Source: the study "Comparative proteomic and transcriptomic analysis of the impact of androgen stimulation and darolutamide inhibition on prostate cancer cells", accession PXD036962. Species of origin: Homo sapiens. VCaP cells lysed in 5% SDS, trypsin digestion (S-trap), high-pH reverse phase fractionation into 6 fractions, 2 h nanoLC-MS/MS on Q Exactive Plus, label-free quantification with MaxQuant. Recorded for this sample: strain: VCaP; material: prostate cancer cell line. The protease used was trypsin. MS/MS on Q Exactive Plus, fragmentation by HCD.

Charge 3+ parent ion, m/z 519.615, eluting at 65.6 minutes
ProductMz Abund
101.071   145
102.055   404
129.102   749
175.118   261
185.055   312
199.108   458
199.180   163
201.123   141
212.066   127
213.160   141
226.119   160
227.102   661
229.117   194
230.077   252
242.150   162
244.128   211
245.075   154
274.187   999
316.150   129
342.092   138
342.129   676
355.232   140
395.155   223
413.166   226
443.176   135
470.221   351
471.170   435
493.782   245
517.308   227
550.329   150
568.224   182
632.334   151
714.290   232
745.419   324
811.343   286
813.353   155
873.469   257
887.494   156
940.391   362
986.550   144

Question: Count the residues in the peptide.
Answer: 13 amino acid residues.

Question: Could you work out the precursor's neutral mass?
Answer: The expression (m/z − 1.00728) × 3 evaluates to 1555.823 Da.

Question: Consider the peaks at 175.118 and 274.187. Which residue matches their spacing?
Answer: gap=99.069; residue=valine (V); residue mass=99.068

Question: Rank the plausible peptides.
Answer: DNEVLLQIDKDVR - near certain, 99%

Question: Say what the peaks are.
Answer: 175.118 [y1], 274.187 [y2], 517.308 [y4], 632.334 [y5], 745.419 [y6], 873.469 [y7], 986.550 [y8], 493.782 [y8^2], 550.329 [y9^2], 230.077 [b2], 212.066 [b2-H2O], 342.092 [b3-NH3], 355.232 [internal LLQ], 101.071 [Q immonium], 102.055 [E immonium]

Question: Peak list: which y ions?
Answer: y1, y2, y4, y5, y6, y7, y8 and y9.

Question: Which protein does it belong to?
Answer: TBC1 domain family member 13 (TBC1D13, Q9NVG8), residues 116 to 128.

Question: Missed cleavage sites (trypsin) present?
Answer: The peptide has 1, after K10.